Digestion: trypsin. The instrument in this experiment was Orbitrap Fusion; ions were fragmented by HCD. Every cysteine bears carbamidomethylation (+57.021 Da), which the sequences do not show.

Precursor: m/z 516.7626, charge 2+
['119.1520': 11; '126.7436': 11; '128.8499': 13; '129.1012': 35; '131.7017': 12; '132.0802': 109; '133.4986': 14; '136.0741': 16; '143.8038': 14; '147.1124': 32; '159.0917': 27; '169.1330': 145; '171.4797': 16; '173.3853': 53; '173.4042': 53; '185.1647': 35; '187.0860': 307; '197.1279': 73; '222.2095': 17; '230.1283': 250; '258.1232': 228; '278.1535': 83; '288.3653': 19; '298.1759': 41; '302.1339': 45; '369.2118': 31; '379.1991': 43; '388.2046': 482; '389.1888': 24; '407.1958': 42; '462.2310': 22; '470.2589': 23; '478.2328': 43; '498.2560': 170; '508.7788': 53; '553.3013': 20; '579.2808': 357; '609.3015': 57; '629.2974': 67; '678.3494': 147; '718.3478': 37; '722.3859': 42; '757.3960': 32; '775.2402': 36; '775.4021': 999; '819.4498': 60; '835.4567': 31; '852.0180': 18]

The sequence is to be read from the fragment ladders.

The neutral mass calculated from the precursor m/z 516.7626 and charge 2+ is 1031.511 Da.

The y-ion series, read from the C-terminus, with a start of 19.018 (water plus a proton):
y1 147.1124: +128.0946 = K
y2 278.1535: +131.0411 = M
y3 407.1958: +129.0423 = E
y4 478.2328: +71.0370 = A
y5 579.2808: +101.0480 = T
y6 678.3494: +99.0686 = V
y7 775.4021: +97.0527 = P
The whole peptide (MH+) lies 257.12 above the last y ion, matching a gap that fits A + W, or E + Q (order open)

These steps get as far as {257.12}PVTAEMK, leaving the gaps open.

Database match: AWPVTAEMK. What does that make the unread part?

Gap 257.12 -> AW (257.116)
Calculated mass 1031.511 Da; observed 1031.511 Da.

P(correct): 99%
Peaks accounted for:
| m/z | ion |
|---|---|
| 129.10 | y1-H2O+ |
| 147.11 | y1+ |
| 159.09 | W immonium |
| 169.13 | int PV-CO |
| 197.13 | int PV |
| 230.13 | a2+ |
| 258.12 | b2+ |
| 278.15 | y2+ |
| 298.18 | int PVT |
| 302.13 | int TAE |
| 369.21 | int PVTA |
| 379.20 | y7-H2O++ |
| 388.20 | y7++ |
| 389.19 | y3-H2O+ |
| 407.20 | y3+ |
| 478.23 | y4+ |
| 498.26 | int PVTAE |
| 579.28 | y5+ |
| 629.30 | int PVTAEM |
| 678.35 | y6+ |
| 757.40 | y7-H2O+ |
| 775.40 | y7+ |